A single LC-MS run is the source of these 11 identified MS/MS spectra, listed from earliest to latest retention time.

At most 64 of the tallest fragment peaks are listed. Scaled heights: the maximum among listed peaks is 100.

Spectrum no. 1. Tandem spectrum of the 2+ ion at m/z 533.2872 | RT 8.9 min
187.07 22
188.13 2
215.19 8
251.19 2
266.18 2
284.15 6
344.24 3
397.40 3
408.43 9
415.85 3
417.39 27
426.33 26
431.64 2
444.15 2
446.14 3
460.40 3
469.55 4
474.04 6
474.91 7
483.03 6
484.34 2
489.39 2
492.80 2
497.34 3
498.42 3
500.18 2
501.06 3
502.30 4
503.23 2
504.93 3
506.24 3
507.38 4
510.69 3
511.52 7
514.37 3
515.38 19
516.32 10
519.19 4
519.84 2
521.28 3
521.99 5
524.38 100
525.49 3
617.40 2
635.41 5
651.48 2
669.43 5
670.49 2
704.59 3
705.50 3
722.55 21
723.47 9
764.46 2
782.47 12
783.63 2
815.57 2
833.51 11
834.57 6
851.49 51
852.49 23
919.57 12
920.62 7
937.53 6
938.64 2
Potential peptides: {"TIESTHIHK": 0.99}
Monoisotopic mass: 1064.5615 Da
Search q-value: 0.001
Fragment assignments:
| m/z | ion |
|---|---|
| 284.15 | y2 |
| 397.40 | y3 |
| 635.41 | y5 |
| 722.55 | y6 |
| 851.49 | y7 |
| 426.33 | y7++ |
| 215.19 | b2 |
| 344.24 | b3 |
| 669.43 | b6 |
| 782.47 | b7 |
| 919.57 | b8 |
| 266.18 | y2-H2O |
| 617.40 | y5-H2O |
| 705.50 | y6-NH3 |
| 833.51 | y7-H2O |
| 417.39 | y7-H2O++ |
| 514.37 | b5-H2O |
| 764.46 | b7-H2O |
| 187.07 | a2 |
| 524.38 | precursor-H2O++ |
| 670.49 | b6 13C |
| 723.47 | y6 13C |
| 783.63 | b7 13C |
| 834.57 | y7-H2O 13C |
| 852.49 | y7 13C |
| 920.62 | b8 13C |

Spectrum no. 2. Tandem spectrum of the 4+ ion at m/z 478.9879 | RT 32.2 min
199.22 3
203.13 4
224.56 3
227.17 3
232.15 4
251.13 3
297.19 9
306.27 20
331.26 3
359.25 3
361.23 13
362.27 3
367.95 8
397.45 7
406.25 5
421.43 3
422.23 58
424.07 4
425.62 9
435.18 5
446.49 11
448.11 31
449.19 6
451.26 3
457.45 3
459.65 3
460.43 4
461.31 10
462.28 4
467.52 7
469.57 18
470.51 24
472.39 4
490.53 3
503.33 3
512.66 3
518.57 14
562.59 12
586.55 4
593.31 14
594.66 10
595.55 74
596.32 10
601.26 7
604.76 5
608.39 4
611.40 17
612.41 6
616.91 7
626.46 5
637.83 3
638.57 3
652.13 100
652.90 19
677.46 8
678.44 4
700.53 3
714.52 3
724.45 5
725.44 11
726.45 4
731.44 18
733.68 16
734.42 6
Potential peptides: {"IPHQYHLNEGIYSGER": 0.90}
Monoisotopic mass: 1911.9228 Da
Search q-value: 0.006
Fragment assignments:
| m/z | ion |
|---|---|
| 361.23 | y3 |
| 448.11 | y4 |
| 611.40 | y5 |
| 306.27 | y5++ |
| 425.62 | y11+++ |
| 595.55 | b10++ |
| 652.13 | b11++ |
| 733.68 | b12++ |
| 518.57 | b13+++ |
| 593.31 | y5-H2O |
| 362.27 | y3 13C |
| 449.19 | y4 13C |
| 612.41 | y5 13C |

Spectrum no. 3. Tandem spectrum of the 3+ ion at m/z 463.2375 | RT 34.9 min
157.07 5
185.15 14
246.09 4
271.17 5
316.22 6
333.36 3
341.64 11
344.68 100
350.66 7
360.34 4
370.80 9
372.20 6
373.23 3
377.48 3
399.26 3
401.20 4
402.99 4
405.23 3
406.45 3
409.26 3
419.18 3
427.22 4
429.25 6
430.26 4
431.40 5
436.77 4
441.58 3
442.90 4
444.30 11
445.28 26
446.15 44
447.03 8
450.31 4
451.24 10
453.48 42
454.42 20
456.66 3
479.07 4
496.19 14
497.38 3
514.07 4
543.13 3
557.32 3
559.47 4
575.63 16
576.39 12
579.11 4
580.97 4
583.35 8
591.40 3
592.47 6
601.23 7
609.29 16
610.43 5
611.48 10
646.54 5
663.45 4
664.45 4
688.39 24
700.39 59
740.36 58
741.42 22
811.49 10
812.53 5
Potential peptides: {"RIDESVPMVDAR": 0.90}
Monoisotopic mass: 1386.6925 Da
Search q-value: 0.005
Fragment assignments:
| m/z | ion |
|---|---|
| 246.09 | y2 |
| 591.40 | y5 |
| 688.39 | y6 |
| 344.68 | y6++ |
| 601.23 | b5 |
| 700.39 | b6 |
| 399.26 | b7++ |
| 496.19 | b4-H2O |
| 583.35 | b5-H2O |
| 341.64 | b6-H2O++ |
| 497.38 | b4-H2O 13C |

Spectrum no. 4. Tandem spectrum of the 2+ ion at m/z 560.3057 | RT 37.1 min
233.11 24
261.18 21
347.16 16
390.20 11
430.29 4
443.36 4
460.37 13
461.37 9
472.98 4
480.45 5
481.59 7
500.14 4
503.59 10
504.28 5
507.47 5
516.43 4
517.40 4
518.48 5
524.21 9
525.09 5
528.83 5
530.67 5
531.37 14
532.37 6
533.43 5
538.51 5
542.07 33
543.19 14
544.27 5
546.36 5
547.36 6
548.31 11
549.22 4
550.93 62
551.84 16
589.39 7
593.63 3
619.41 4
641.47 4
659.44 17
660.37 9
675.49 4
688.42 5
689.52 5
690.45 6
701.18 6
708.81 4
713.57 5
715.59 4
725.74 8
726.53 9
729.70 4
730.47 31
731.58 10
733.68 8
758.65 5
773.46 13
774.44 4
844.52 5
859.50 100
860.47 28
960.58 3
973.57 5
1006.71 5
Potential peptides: {"LFEAQAIAEK": 0.99}
Monoisotopic mass: 1118.5972 Da
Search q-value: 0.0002
Fragment assignments:
| m/z | ion |
|---|---|
| 347.16 | y3 |
| 460.37 | y4 |
| 531.37 | y5 |
| 659.44 | y6 |
| 730.47 | y7 |
| 859.50 | y8 |
| 430.29 | y8++ |
| 1006.71 | y9 |
| 261.18 | b2 |
| 390.20 | b3 |
| 589.39 | b5 |
| 773.46 | b7 |
| 844.52 | b8 |
| 973.57 | b9 |
| 641.47 | y6-H2O |
| 233.11 | a2 |
| 550.93 | precursor-H2O++ |
| 532.37 | y5 13C |
| 731.58 | y7 13C |
| 774.44 | b7 13C |
| 860.47 | y8 13C |

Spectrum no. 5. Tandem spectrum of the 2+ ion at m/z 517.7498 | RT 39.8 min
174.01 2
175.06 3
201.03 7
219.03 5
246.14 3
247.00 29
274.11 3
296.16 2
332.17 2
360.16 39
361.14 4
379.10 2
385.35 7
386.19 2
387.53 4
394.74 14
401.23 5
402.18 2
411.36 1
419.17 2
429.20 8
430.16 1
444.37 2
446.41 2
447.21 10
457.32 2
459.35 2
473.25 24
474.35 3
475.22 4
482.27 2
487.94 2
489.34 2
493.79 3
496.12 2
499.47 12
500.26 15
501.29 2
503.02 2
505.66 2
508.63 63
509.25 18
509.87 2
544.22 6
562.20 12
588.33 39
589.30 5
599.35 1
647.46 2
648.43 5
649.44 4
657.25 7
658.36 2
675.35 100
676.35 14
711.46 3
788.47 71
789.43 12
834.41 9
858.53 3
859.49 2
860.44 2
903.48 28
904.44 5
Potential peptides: {"MDLSDINAR": 0.99}
Monoisotopic mass: 1033.4862 Da
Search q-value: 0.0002
Fragment assignments:
| m/z | ion |
|---|---|
| 175.06 | y1 |
| 246.14 | y2 |
| 473.25 | y4 |
| 588.33 | y5 |
| 675.35 | y6 |
| 788.47 | y7 |
| 394.74 | y7++ |
| 903.48 | y8 |
| 247.00 | b2 |
| 447.21 | b4 |
| 562.20 | b5 |
| 860.44 | b8 |
| 429.20 | b4-H2O |
| 544.22 | b5-H2O |
| 219.03 | a2 |
| 332.17 | a3 |
| 360.16 | b3 or y3 |
| 508.63 | precursor-H2O++ |
| 430.16 | b4-H2O 13C |
| 474.35 | y4 13C |
| 589.30 | y5 13C |
| 676.35 | y6 13C |
| 904.44 | y8 13C |

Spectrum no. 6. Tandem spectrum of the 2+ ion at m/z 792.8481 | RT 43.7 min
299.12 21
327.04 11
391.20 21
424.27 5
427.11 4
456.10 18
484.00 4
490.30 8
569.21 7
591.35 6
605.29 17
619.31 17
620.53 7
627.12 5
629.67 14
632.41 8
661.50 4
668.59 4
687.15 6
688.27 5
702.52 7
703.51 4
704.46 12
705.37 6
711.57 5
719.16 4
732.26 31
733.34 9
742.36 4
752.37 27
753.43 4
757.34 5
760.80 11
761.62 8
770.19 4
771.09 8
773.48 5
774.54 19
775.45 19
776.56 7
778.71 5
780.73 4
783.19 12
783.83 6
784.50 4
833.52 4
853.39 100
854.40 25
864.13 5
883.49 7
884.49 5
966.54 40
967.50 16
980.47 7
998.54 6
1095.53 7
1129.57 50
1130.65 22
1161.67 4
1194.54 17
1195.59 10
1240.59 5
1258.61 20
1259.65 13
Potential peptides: {"YYEYITM[+15.9949]DVSER": 0.99}
Monoisotopic mass: 1583.6814 Da
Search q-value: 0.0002
Fragment assignments:
| m/z | ion |
|---|---|
| 391.20 | y3 |
| 490.30 | y4 |
| 605.29 | y5 |
| 752.37 | y6 |
| 853.39 | y7 |
| 966.54 | y8 |
| 1129.57 | y9 |
| 1258.61 | y10 |
| 629.67 | y10++ |
| 327.04 | b2 |
| 456.10 | b3 |
| 619.31 | b4 |
| 732.26 | b5 |
| 833.52 | b6 |
| 980.47 | b7 |
| 1095.53 | b8 |
| 1194.54 | b9 |
| 1240.59 | y10-H2O |
| 299.12 | a2 |
| 591.35 | a4 |
| 783.83 | precursor-H2O++ |
| 733.34 | b5 13C |
| 753.43 | y6 13C |
| 854.40 | y7 13C |
| 967.50 | y8 13C |
| 1130.65 | y9 13C |
| 1195.59 | b9 13C |
| 1259.65 | y10 13C |

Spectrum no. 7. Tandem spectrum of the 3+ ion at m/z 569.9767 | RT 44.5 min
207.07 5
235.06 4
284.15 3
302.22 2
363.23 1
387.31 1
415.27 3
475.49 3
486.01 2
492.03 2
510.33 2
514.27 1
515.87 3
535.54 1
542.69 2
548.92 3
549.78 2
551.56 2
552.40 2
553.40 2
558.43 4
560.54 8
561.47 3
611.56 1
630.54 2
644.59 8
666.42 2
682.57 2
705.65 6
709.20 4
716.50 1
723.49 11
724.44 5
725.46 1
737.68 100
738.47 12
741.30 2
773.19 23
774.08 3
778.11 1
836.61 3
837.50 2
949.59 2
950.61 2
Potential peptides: {"YAGEM[+15.9949]GLVIKPMAIAK": 0.98}
Monoisotopic mass: 1706.9099 Da
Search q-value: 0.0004
Fragment assignments:
| m/z | ion |
|---|---|
| 630.54 | y6 |
| 644.59 | y12++ |
| 709.20 | y13++ |
| 737.68 | y14++ |
| 773.19 | y15++ |
| 515.87 | y15+++ |
| 235.06 | b2 |
| 207.07 | a2 |

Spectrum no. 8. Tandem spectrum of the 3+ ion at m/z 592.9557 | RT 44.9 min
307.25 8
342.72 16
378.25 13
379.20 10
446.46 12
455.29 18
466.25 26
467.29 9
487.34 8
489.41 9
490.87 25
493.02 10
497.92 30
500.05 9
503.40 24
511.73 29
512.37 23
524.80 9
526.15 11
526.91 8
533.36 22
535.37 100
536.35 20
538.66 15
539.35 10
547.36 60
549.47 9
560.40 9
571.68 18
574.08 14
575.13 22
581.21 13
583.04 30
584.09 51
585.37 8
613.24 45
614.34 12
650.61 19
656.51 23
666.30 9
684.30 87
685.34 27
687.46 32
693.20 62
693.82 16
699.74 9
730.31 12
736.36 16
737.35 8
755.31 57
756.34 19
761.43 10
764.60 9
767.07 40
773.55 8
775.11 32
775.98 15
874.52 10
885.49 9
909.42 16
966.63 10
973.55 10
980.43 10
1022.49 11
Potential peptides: {"LMGEHNINIAAM[+15.9949]SFGR": 0.99}
Monoisotopic mass: 1775.8447 Da
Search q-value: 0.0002
Fragment assignments:
| m/z | ion |
|---|---|
| 466.25 | y4 |
| 613.24 | y5 |
| 307.25 | y5++ |
| 684.30 | y6 |
| 755.31 | y7 |
| 767.07 | y14++ |
| 909.42 | b8 |
| 455.29 | b8++ |
| 1022.49 | b9 |
| 547.36 | b10++ |
| 583.04 | b11++ |
| 656.51 | b12++ |
| 699.74 | b13++ |
| 773.55 | b14++ |
| 666.30 | y6-H2O |
| 511.73 | b9++ or y14+++ |
| 467.29 | y4 13C |
| 614.34 | y5 13C |
| 685.34 | y6 13C |
| 756.34 | y7 13C |

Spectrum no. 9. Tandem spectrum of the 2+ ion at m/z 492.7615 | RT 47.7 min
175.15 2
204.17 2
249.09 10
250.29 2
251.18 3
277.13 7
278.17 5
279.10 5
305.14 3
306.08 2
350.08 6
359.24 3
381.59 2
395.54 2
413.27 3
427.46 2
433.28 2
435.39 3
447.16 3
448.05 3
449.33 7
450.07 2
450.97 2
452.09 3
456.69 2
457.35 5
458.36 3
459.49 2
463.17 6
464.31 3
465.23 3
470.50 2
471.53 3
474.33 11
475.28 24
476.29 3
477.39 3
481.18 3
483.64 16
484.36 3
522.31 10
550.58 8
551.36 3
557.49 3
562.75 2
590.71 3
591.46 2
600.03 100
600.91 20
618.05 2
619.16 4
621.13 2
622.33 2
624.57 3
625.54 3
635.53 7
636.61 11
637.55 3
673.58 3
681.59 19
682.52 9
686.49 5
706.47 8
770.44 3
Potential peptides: {"DYALYLAR": 0.90}
Monoisotopic mass: 983.5076 Da
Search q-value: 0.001
Fragment assignments:
| m/z | ion |
|---|---|
| 175.15 | y1 |
| 359.24 | y3 |
| 522.31 | y4 |
| 706.47 | y6 |
| 279.10 | b2 |
| 350.08 | b3 |
| 463.17 | b4 |
| 251.18 | a2 |
| 483.64 | precursor-H2O++ |

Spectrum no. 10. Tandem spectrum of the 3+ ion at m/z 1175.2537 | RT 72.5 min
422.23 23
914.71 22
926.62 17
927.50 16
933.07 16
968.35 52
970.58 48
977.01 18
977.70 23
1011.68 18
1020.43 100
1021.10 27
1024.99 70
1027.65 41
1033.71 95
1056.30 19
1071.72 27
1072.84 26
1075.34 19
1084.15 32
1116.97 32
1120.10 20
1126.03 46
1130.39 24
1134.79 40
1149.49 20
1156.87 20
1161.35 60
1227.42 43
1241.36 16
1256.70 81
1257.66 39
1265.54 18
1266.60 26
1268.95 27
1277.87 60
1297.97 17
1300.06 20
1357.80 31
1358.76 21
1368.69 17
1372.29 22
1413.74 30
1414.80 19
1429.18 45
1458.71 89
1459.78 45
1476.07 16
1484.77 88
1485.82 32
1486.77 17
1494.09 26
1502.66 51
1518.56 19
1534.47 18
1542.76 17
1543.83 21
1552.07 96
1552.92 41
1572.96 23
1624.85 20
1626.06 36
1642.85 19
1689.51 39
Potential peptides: {"AGGHSFGGVGVTPAAFAPQATAITTANTGMNFVFQK": 0.90}
Monoisotopic mass: 3522.7354 Da
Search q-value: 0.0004
Fragment assignments:
| m/z | ion |
|---|---|
| 422.23 | y3 |
| 970.58 | y8 |
| 1071.72 | y9 |
| 1256.70 | y11 |
| 1357.80 | y12 |
| 1458.71 | y13 |
| 1642.85 | y15 |
| 1020.43 | y19++ |
| 1056.30 | y20++ |
| 1300.06 | y25++ |
| 926.62 | b11 |
| 1027.65 | b12 |
| 1266.60 | b15 |
| 1413.74 | b16 |
| 1484.77 | b17 |
| 977.01 | b22++ |
| 1033.71 | b23++ |
| 1084.15 | b24++ |
| 1134.79 | b25++ |
| 1227.42 | b27++ |
| 1277.87 | b28++ |
| 1429.18 | b31++ |
| 1502.66 | b32++ |
| 1552.07 | b33++ |
| 1689.51 | b35++ |
| 1624.85 | y15-H2O |
| 1011.68 | y19-H2O++ |
| 1075.34 | b24-H2O++ |
| 1161.35 | b26-H2O++ |
| 1268.95 | b28-H2O++ |
| 1542.76 | b33-H2O++ |
| 1257.66 | y11 13C |
| 1358.76 | y12 13C |
| 1414.80 | b16 13C |
| 1459.78 | y13 13C |
| 1485.82 | b17 13C |

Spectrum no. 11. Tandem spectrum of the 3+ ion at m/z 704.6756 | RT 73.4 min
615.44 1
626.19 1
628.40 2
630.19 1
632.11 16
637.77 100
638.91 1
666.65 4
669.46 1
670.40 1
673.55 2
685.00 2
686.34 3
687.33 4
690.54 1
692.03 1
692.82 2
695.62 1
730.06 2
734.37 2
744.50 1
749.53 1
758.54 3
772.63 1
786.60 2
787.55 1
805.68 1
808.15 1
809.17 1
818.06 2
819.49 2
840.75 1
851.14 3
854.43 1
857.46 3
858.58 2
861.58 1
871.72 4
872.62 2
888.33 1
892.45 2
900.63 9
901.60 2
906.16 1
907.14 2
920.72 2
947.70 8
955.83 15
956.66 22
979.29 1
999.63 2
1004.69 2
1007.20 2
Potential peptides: {"AEPVSLFIDTFGTGQASDEK": 0.90}
Monoisotopic mass: 2111.0059 Da
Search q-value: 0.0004
Fragment assignments:
| m/z | ion |
|---|---|
| 892.45 | y9 |
| 758.54 | y14++ |
| 956.66 | y18++ |
| 857.46 | b8 |
| 858.58 | b8 13C |

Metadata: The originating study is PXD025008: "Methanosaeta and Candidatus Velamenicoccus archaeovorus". Sample conditions: run type: fraction series; organism: Methanosaeta and Candidatus Velamenicoccus archaeovorus (enrichment culture); material: cells; medium: methanogenic medium with limonene as carbon source; extract: 10 000 S pellet (10kS cells); fraction: gel slice 01. Digested with trypsin. How were the spectra acquired? On LTQ Orbitrap Velos, using CID. Fragment tolerance: 0.5 m/z.